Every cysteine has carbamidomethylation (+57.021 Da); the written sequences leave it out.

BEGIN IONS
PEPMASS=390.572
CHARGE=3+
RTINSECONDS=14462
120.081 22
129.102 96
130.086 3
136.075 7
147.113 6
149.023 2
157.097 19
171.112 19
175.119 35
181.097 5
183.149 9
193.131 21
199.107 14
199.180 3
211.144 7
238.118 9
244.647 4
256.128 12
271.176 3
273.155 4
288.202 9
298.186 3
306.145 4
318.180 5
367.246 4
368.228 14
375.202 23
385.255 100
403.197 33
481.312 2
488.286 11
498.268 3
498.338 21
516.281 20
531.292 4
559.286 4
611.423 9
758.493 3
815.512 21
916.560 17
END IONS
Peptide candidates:
1) GVPTGFILPIR	near certain
Mods: none
Elemental formula: C56H92N14O13
Matched intensity: 89%
Protein's organism: Homo sapiens
Neutral mass: 1168.694 Da
Residues the ladder does not order: G1-V2
Fragment assignments:
mz,ion
385.26,y3
129.10,a2
175.12,y1
403.20,int(PTGF)
120.08,imm F
815.51,y7
498.34,y4
193.13,y3^2
516.28,int(PTGFI)
157.10,b2
171.11,int(PT-28)
916.56,y8
199.11,int(PT)
368.23,y3-17
256.13,int(PTG)
288.20,y2
611.42,y5
183.15,int(LP-28)
238.12,int(PTG-18)
211.14,int(LP)
318.18,int(GFI)
181.10,int(PT-18)
367.25,y3-18
559.29,b6
306.15,int(TGF)
531.29,a6
758.49,y6
271.18,y2-17
481.31,y4-17

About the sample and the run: The sample analysed here came from Homo sapiens. Conditions of this sample: material: cell line; strain: TYKNUCP. The peptides result from digestion with trypsin. The fragments were produced by HCD.